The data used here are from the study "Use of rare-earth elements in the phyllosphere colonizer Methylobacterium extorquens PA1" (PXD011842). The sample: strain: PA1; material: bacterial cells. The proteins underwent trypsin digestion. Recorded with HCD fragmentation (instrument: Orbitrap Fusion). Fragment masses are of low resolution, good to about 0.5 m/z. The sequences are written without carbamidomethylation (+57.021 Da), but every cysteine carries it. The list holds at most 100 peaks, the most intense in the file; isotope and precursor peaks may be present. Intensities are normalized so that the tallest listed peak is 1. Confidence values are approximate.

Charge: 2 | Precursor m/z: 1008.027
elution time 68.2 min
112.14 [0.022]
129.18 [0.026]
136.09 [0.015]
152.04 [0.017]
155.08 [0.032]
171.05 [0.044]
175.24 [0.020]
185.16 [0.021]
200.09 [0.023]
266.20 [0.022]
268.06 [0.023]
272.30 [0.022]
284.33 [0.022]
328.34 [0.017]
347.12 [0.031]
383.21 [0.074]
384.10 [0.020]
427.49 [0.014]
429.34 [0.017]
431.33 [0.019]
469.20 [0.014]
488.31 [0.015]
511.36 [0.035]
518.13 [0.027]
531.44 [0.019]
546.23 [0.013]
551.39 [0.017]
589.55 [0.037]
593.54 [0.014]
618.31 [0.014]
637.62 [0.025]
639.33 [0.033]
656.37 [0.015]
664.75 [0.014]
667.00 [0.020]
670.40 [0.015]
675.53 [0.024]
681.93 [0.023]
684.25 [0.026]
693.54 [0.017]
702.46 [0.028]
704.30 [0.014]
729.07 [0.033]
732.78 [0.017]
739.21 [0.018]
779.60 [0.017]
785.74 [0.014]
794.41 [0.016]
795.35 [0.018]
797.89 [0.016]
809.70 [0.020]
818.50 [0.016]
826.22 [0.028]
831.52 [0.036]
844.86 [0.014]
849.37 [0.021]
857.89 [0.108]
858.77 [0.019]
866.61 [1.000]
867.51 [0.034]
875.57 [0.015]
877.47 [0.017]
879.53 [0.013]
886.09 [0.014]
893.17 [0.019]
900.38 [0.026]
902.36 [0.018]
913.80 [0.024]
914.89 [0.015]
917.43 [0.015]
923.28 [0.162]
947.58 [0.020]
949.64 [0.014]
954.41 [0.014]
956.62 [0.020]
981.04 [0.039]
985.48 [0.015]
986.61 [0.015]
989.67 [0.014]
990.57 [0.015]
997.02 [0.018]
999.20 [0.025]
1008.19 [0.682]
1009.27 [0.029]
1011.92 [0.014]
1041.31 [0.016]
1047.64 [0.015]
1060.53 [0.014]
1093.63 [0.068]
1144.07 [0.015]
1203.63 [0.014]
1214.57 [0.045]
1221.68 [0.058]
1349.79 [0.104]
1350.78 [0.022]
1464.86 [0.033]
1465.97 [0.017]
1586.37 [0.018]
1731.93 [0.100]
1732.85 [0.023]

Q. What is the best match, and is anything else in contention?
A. AVIPGIDGAKFDELAGNAEK
Confidence in the match: 0.99
Close rivals: -

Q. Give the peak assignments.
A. {"866.61": "y17^2+", "923.28": "y18^2+", "857.89": "y17-H2O^2+ or y17-NH3^2+", "1349.79": "y13", "1731.93": "y17", "1093.63": "y10", "1221.68": "y11", "171.05": "b2", "589.55": "y6", "831.52": "y8", "1464.86": "y14", "347.12": "y3", "702.46": "y7", "129.18": "y1-H2O", "999.20": "precursor-H2O^2+", "675.53": "y13^2+", "1732.85": "y17 isotope", "284.33": "b3", "266.20": "b3-H2O", "1350.78": "y13 isotope", "1465.97": "y14 isotope"}

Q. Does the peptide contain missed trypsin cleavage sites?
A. Yes: after K10 (1 in all).

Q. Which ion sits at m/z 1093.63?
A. m/z 1093.63: y10, the last 10 residues (FDELAGNAEK), charge 1+.